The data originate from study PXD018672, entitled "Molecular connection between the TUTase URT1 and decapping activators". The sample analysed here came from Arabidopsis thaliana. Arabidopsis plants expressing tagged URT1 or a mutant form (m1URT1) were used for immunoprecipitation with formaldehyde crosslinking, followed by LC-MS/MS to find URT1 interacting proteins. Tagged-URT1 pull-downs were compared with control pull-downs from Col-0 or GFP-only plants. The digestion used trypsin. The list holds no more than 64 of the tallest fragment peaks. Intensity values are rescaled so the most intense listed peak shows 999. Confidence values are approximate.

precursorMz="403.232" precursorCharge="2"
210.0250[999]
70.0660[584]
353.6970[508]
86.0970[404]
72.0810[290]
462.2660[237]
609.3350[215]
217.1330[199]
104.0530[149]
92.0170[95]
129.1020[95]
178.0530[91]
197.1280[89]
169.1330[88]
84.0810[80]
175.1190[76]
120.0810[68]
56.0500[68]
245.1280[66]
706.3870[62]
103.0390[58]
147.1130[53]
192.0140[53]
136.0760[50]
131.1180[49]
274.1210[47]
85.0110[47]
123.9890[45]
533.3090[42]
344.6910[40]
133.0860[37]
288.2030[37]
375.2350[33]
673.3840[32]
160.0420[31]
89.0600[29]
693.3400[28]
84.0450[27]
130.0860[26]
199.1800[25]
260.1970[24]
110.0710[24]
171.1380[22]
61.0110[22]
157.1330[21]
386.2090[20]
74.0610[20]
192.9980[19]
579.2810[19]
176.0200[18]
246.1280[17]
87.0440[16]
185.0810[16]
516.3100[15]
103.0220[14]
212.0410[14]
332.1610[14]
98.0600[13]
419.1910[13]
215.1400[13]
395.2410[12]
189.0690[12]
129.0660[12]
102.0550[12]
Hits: {"VPFSSIR": "99%"}
Molecular formula: C37H60N10O10 | Calculated monoisotopic mass: 804.4494 Da
Fragment matches:
175.12  y1+
288.20  y2+
375.24  y3+
462.27  y4+
609.34  y5+
706.39  y6+
353.70  y6++
197.13  b2+
344.69  y6-H2O++
169.13  a2+
217.13  PF-CO internal
245.13  PF internal
332.16  PFS internal
419.19  PFSS internal
70.07  imm. P
72.08  imm. V
86.10  imm. L/I
120.08  imm. F